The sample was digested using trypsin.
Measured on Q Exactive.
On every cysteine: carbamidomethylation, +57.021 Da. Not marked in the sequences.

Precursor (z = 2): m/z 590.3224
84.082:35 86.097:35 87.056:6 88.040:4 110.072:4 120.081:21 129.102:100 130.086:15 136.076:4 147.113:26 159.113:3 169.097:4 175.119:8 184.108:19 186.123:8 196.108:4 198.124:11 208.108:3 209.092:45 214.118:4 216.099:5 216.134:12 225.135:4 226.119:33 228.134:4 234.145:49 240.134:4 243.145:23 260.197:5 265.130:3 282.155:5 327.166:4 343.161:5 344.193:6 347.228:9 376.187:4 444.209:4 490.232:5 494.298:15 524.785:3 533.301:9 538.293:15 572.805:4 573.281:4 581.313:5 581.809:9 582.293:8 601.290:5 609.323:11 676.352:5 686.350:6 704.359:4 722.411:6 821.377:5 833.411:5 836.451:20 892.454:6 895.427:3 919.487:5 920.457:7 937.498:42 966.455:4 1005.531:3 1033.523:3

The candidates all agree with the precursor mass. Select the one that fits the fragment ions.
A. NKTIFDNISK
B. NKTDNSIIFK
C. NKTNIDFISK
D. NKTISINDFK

Candidate C.

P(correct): 0.99
Ion assignments: 84.08 = imm(K-NH3); 86.10 = imm(L/I); 87.06 = a1; 88.04 = imm(D); 120.08 = imm(F); 129.10 = y1-H2O; 130.09 = y1-NH3; 147.11 = y1; 216.10 = int TN; 216.13 = y2-H2O; 225.14 = b2-H2O; 226.12 = b2-NH3; 228.13 = int NI; 234.15 = y2; 243.15 = b2; 327.17 = b3-NH3; 343.16 = int NID; 344.19 = b3; 347.23 = y3; 376.19 = int IDF; 444.21 = int TNID; 490.23 = int NIDF; 494.30 = y4; 524.79 = y9-NH3(2+); 533.30 = y9(2+); 581.31 = prec-H2O(2+); 581.81 = prec-NH3(2+); 609.32 = y5; 686.35 = b6; 722.41 = y6; 833.41 = b7; 836.45 = y7; 919.49 = y8-H2O; 937.50 = y8; 1005.53 = a9; 1033.52 = b9